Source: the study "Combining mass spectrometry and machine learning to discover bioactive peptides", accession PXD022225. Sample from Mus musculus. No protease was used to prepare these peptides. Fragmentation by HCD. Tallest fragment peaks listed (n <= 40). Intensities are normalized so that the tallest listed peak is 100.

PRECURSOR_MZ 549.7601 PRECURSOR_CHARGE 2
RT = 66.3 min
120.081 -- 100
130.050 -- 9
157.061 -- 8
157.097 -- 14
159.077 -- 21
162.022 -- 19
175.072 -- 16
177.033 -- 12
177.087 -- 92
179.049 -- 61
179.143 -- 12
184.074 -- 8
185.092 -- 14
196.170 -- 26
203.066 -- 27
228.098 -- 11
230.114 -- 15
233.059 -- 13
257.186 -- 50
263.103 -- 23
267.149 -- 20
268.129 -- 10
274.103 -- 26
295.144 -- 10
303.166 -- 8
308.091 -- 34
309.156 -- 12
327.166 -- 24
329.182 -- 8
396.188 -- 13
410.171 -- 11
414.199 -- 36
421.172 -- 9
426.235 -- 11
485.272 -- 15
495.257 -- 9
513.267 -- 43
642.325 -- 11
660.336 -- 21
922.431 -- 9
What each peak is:
ion	m/z
y2 +SA	177.087
b2 +SP	185.092
b4 +TQ	414.199
b5 +V	513.267
b6 +F	660.336
b8 +FD	922.431
y2-H2O	159.077
y3-H2O	274.103
y4-H2O	421.172
b3-H2O	268.129
b4-H2O	396.188
b5-H2O	495.257
b6-H2O	642.325
a2	157.097
a5	485.272
internal DS-CO	175.072
internal DS	203.066
internal TQ	230.114
internal FD	263.103
internal FF-CO	267.149
internal FF	295.144
internal PTQ-H2O	309.156
internal PTQ	327.166
internal TQV	329.182
internal FFD	410.171
internal PTQV	426.235
immonium F	120.081
ID: SPTQVFFDSA
Probability correct: 99%
PTMs: none
Mass error: +2.5 ppm
Share of listed intensity explained: 69%
Bonds covered: 5 of 9
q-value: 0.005
Source protein: ATP synthase F(1) complex subunit delta, mitochondrial (Atp5f1d, Q9D3D9)
Order not shown by the fragments: S1-P2, T3-Q4, F7-D8, S9-A10